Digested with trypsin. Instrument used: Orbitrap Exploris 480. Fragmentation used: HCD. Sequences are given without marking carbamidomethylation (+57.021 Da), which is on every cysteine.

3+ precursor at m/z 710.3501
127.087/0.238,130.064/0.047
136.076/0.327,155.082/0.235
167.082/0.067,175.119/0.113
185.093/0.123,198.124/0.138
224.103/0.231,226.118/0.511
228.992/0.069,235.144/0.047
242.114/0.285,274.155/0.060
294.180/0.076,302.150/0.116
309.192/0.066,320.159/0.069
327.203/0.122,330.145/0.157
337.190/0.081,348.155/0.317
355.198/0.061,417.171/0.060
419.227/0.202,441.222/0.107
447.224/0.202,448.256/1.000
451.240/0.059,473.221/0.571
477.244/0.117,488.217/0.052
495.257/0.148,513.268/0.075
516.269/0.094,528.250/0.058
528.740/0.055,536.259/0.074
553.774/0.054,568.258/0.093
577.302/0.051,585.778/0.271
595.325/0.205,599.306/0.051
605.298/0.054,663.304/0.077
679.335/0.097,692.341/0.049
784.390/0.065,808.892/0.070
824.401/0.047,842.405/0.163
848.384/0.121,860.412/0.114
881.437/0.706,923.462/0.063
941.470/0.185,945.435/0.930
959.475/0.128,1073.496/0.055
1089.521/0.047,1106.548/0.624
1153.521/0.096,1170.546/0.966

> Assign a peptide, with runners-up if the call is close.
GPSLGTPSYVPQPGQM(+15.99)GFHR (0.90)

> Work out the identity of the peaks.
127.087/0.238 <a2>,130.064/0.047 <unassigned>
136.076/0.327 <imm Y>,155.082/0.235 <b2>
167.082/0.067 <internal-PS-H2O>,175.119/0.113 <y1>
185.093/0.123 <internal-PS>,198.124/0.138 <internal-PQ-CO>
224.103/0.231 <b3-H2O>,226.118/0.511 <internal-PQ>
228.992/0.069 <unassigned>,235.144/0.047 <unassigned>
242.114/0.285 <b3>,274.155/0.060 <unassigned>
294.180/0.076 <unassigned>,302.150/0.116 <unassigned>
309.192/0.066 <unassigned>,320.159/0.069 <unassigned>
327.203/0.122 <a4>,330.145/0.157 <internal-PSY-H2O>
337.190/0.081 <b4-H2O>,348.155/0.317 <internal-PSY>
355.198/0.061 <b4>,417.171/0.060 <unassigned>
419.227/0.202 <unassigned>,441.222/0.107 <y8-CH4SO++>
447.224/0.202 <internal-PSYV>,448.256/1.000 <unassigned>
451.240/0.059 <unassigned>,473.221/0.571 <y8++>
477.244/0.117 <unassigned>,488.217/0.052 <unassigned>
495.257/0.148 <b6-H2O>,513.268/0.075 <b6>
516.269/0.094 <y4>,528.250/0.058 <unassigned>
528.740/0.055 <y9-NH3++>,536.259/0.074 <unassigned>
553.774/0.054 <unassigned>,568.258/0.093 <unassigned>
577.302/0.051 <unassigned>,585.778/0.271 <y10++>
595.325/0.205 <unassigned>,599.306/0.051 <y5-CH4SO>
605.298/0.054 <unassigned>,663.304/0.077 <y5>
679.335/0.097 <b8-H2O>,692.341/0.049 <unassigned>
784.390/0.065 <y7-CH4SO>,808.892/0.070 <y14++>
824.401/0.047 <unassigned>,842.405/0.163 <b9-H2O>
848.384/0.121 <y7>,860.412/0.114 <b9>
881.437/0.706 <y8-CH4SO>,923.462/0.063 <unassigned>
941.470/0.185 <b10-H2O>,945.435/0.930 <y8>
959.475/0.128 <b10>,1073.496/0.055 <y9>
1089.521/0.047 <unassigned>,1106.548/0.624 <y10-CH4SO>
1153.521/0.096 <y10-NH3>,1170.546/0.966 <y10>

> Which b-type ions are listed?
b2, b3, b4, b6, b9 and b10.